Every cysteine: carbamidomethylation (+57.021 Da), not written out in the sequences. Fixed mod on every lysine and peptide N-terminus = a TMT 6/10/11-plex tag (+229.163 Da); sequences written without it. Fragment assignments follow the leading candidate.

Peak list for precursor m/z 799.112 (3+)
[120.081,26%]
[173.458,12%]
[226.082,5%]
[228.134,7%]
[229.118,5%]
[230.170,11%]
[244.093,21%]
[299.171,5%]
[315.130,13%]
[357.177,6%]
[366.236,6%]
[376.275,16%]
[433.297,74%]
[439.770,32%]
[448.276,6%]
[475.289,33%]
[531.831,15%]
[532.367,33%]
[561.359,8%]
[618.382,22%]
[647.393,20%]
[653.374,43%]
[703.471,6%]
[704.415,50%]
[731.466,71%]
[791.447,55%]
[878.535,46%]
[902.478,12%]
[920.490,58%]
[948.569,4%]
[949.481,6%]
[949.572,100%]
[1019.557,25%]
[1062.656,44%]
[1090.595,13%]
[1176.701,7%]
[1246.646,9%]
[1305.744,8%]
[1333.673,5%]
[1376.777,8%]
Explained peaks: 376.28 -> y1+, 433.30 -> y2+, 532.37 -> y3+, 647.39 -> y4+, 704.42 -> y5+, 791.45 -> y6+, 920.49 -> y7+, 1019.56 -> y8+, 1090.60 -> y9+, 1333.67 -> y11+, 448.28 -> b2+, 561.36 -> b3+, 618.38 -> b4+, 731.47 -> b5+, 878.54 -> b6+, 949.57 -> b7+, 1062.66 -> b8+, 1176.70 -> b9+, 1305.74 -> b10+, 1376.78 -> b11+, 902.48 -> y7-H2O+, 703.47 -> a5+, 226.08 -> internal-NE-H2O, 228.13 -> internal-IN, 229.12 -> internal-VE, 244.09 -> internal-NE, 299.17 -> internal-AIN, 315.13 -> internal-NEA, 357.18 -> internal-INE, 120.08 -> F immonium, 230.17 -> cleaved tag
Best match: FALGIFAINEAVESGDVGK
Assignment confidence: 99%
Next best: none close
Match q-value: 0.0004
Protein: Ras GTPase-activating-like protein IQGAP1 (IQGAP1, P46940)
Location: 623-641
Species: Homo sapiens
Measured neutral mass: 2394.314 Da

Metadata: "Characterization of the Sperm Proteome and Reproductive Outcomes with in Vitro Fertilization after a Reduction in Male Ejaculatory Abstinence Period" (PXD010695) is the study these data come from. Source organism: Homo sapiens. Sample conditions: material: sperm from semen; clinical group: normal. Cleaved with trypsin. Instrument: Orbitrap Fusion; fragmentation: HCD.